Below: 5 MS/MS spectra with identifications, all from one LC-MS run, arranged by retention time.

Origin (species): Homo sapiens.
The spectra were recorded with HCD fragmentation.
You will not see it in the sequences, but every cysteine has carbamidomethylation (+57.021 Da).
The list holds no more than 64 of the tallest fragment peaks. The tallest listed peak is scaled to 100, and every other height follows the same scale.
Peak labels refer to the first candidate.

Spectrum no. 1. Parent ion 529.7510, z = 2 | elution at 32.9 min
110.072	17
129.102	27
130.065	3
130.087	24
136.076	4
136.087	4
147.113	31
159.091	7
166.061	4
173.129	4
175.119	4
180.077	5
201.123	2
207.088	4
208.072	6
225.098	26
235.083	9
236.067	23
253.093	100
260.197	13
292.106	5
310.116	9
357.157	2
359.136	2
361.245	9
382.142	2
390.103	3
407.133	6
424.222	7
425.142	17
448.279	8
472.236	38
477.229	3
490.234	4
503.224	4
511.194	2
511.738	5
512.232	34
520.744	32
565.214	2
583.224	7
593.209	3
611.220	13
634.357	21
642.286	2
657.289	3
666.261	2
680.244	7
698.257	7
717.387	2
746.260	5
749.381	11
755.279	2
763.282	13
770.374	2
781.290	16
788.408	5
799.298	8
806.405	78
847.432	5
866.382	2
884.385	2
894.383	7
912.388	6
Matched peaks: 147.11 y1; 260.20 y2; 361.25 y3; 448.28 y4; 634.36 y5; 749.38 y6; 806.41 y7; 472.24 y8^2+; 253.09 b2; 310.12 b3; 425.14 b4; 611.22 b5; 698.26 b6; 799.30 b7; 912.39 b8; 129.10 y1-H2O; 130.09 y1-NH3; 235.08 b2-H2O; 292.11 b3-H2O; 407.13 b4-H2O; 593.21 b5-H2O; 680.24 b6-H2O; 781.29 b7-H2O; 894.38 b8-H2O; 225.10 a2; 583.22 a5; 884.39 a8; 520.74 p-H2O^2+; 359.14 int(GDW); 110.07 H immonium; 159.09 W immonium
Top candidate: DHGDWSTLK
Est. probability: 99%
Modified residues: none
Cleavages seen: 8 of 8
Taxon: Homo sapiens
Observed mass: 1057.487 Da
Order taken from the database: none

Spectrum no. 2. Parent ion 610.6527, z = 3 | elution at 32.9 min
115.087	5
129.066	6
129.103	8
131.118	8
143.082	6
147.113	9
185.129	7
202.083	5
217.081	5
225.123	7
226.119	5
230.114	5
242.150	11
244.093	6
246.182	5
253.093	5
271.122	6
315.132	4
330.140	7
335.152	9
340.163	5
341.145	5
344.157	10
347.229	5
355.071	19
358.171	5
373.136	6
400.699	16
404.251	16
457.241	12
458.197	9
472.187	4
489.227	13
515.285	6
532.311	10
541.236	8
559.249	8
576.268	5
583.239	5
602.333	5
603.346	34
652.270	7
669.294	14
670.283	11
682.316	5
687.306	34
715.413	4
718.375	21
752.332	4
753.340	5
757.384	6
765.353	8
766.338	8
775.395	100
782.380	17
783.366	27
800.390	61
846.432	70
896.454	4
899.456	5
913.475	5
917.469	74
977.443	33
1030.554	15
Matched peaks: 147.11 y1; 246.18 y2; 347.23 y3; 404.25 y4; 532.31 y5; 603.35 y6; 718.38 y7; 775.40 y8; 846.43 y9; 917.47 y10; 1030.55 y11; 202.08 b2; 330.14 b3; 458.20 b4; 559.25 b5; 687.31 b6; 800.39 b7; 913.48 b8; 129.10 y1-H2O; 515.29 y5-NH3; 757.38 y8-H2O; 899.46 y10-H2O; 541.24 b5-H2O; 669.29 b6-H2O; 670.28 b6-NH3; 782.38 b7-H2O; 783.37 b7-NH3; 896.45 b8-NH3; 115.09 int(AA-CO); 129.07 int(AG); 143.08 int(AA); 185.13 int(LA); 230.11 int(QT); 242.15 int(QL); 244.09 int(AGD); 315.13 int(DAQ); 340.16 int(QQT-H2O); 344.16 int(SQQ); 358.17 int(QQT)
Top candidate: NSQQTQLLAAGDAQGTVK
Est. probability: 99%
Modified residues: none
Cleavages seen: 16 of 17
Taxon: Homo sapiens
Observed mass: 1828.936 Da
Order taken from the database: N1-S2

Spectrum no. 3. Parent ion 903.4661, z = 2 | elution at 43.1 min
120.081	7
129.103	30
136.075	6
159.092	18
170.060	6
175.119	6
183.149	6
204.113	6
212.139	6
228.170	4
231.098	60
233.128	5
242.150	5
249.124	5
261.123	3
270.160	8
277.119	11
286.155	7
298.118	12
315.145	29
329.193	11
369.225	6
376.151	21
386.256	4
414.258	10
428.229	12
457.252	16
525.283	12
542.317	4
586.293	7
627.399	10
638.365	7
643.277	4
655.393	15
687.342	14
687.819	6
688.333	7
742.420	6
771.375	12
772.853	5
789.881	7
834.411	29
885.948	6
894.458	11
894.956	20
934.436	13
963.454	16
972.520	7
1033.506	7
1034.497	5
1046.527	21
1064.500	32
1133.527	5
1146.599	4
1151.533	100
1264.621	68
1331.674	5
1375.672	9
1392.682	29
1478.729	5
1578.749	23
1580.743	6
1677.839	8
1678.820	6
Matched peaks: 175.12 y1; 329.19 y3; 457.25 y4; 586.29 y5; 687.34 y6; 834.41 y7; 963.45 y8; 1064.50 y9; 1151.53 y10; 1264.62 y11; 1392.68 y12; 1578.75 y13; 789.88 y13^2+; 1677.84 y14; 228.17 b2; 542.32 b4; 655.39 b5; 742.42 b6; 972.52 b8; 1133.53 y10-H2O; 688.33 y12-NH3^2+; 525.28 b4-NH3; 638.37 b5-NH3; 1331.67 b11-H2O; 386.26 a3; 627.40 a5; 894.46 p-H2O^2+; 894.96 p-NH3^2+; 231.10 int(TE); 242.15 int(QL); 249.12 int(FT); 277.12 int(EF); 286.16 int(VW); 315.15 int(WQ); 428.23 int(WQL); 120.08 F immonium; 159.09 W immonium
Top candidate: KVWQLSTEFTEQGPR
Est. probability: 99%
Modified residues: none
Cleavages seen: 13 of 14
Taxon: Homo sapiens
Observed mass: 1804.918 Da
Order taken from the database: G13-P14

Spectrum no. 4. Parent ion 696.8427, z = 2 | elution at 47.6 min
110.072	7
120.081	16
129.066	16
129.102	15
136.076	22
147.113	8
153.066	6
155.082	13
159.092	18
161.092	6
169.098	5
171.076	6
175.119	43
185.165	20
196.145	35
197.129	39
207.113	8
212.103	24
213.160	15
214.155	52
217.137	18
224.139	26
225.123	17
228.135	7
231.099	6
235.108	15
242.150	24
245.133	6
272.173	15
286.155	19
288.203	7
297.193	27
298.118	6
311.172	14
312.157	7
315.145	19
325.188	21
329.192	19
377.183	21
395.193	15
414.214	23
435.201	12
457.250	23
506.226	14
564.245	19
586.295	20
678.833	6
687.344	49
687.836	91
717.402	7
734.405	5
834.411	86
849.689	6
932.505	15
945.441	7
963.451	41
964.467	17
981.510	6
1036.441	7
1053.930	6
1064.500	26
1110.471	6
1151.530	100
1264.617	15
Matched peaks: 175.12 y1; 272.17 y2; 329.19 y3; 457.25 y4; 586.30 y5; 687.34 y6; 834.41 y7; 963.45 y8; 1151.53 y10; 1264.62 y11; 242.15 b2; 1064.50 b9; 945.44 y8-H2O; 224.14 b2-H2O; 225.12 b2-NH3; 311.17 b3-H2O; 312.16 b3-NH3; 214.16 a2; 687.84 p-H2O^2+; 155.08 int(GP); 231.10 int(TE); 506.23 int(FTEQ); 120.08 F immonium
Top candidate: QLSTEFTEQGPR
Est. probability: 99%
Modified residues: none
Cleavages seen: 10 of 11
Taxon: Homo sapiens
Observed mass: 1391.671 Da
Order taken from the database: S3-T4

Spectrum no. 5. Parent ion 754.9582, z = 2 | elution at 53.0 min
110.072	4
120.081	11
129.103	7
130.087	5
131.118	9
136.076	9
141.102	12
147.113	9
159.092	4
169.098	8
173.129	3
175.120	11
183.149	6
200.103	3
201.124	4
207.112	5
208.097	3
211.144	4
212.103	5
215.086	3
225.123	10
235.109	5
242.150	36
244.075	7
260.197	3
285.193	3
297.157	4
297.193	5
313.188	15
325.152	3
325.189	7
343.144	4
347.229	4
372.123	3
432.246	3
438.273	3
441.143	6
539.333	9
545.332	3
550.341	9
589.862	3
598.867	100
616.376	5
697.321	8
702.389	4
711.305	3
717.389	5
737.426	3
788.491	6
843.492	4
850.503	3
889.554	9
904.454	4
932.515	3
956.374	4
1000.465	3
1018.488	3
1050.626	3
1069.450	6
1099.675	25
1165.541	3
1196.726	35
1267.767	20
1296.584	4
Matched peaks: 147.11 y1; 260.20 y2; 347.23 y3; 788.49 y7; 1099.68 y10; 550.34 y10^2+; 1196.73 y11; 598.87 y11^2+; 1267.77 y12; 242.15 b2; 313.19 b3; 129.10 y1-H2O; 130.09 y1-NH3; 589.86 y11-H2O^2+; 225.12 b2-NH3; 285.19 a3; 141.10 int(AP-CO); 169.10 int(AP); 173.13 int(SL-CO); 183.15 int(PL-CO); 200.10 int(QA); 201.12 int(SL); 211.14 int(PL); 297.16 int(QAP)
Top candidate: LQAPPLTSLQLSLK
Est. probability: 99%
Modified residues: none
Cleavages seen: 7 of 13
Taxon: Homo sapiens
Observed mass: 1507.902 Da
Order taken from the database: L1-Q2, P5-T7, S8-L11